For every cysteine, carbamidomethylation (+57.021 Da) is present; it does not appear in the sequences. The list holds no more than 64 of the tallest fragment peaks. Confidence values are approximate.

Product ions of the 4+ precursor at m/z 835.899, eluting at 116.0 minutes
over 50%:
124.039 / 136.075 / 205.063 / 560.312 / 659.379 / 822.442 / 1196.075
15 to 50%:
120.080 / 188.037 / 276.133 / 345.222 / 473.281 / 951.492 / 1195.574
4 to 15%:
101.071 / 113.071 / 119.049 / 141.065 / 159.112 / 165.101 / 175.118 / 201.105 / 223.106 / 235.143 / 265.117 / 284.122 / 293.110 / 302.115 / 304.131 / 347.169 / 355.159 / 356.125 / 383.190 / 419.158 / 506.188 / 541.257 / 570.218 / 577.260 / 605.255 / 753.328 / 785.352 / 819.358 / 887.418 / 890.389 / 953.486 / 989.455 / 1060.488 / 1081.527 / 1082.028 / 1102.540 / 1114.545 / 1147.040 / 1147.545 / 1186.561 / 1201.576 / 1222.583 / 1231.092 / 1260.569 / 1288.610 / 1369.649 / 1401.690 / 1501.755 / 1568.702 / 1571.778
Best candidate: GM(ox)VDSVFQAPMGTGTHHAVLSSYEYVSQGLR (firm)
Chemical formula: C145H222N40O47S2 | Intensity explained: 75% | Backbone bonds with an ion: 20 of 30 | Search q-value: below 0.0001 | Order not shown by the fragments: G1-M2, F7-Q8, G12-V19, G29-L30
Fragment annotation:
y5	560.312
imm. Y	136.075
y7	822.442
y22 2+ isotope	1196.075
b2	205.063
y6	659.379
y22 2+	1195.574
imm. F	120.080
y8	951.492
a3	276.133
y3	345.222
y4	473.281
b3	304.131
y20 2+ isotope	1082.028
y1	175.118
y11	1288.610
y9	1114.545
b6	605.255
y10	1201.576
y23 2+	1231.092
b4	419.158
y12	1401.690
int(FQA)	347.169
y21 2+ isotope	1147.545
y20 2+	1081.527
a6	577.260
b5	506.188
b16-CH4SO	1568.702
int(YE)	293.110
y22-H2O 2+	1186.561
b9-CH4SO	887.418
imm. Q	101.071
b2-CH4SO	141.065
y23-NH3 2+	1222.583
y21 2+	1147.040
int(YE-CO)	265.117
b6-CH4SO	541.257
b4-CH4SO	355.159

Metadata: Conditions of this sample: organism: Arabidopsis thaliana; strain: Col-0; material: purified chloroplasts from rosette leaves; time: about 9 weeks after sowing; medium: potting mix, short day (10 h light); extract: PreOmics iST lysis, S-trap tryptic digest. The sample was digested using trypsin. How were the spectra acquired? On Q Exactive HF, using HCD.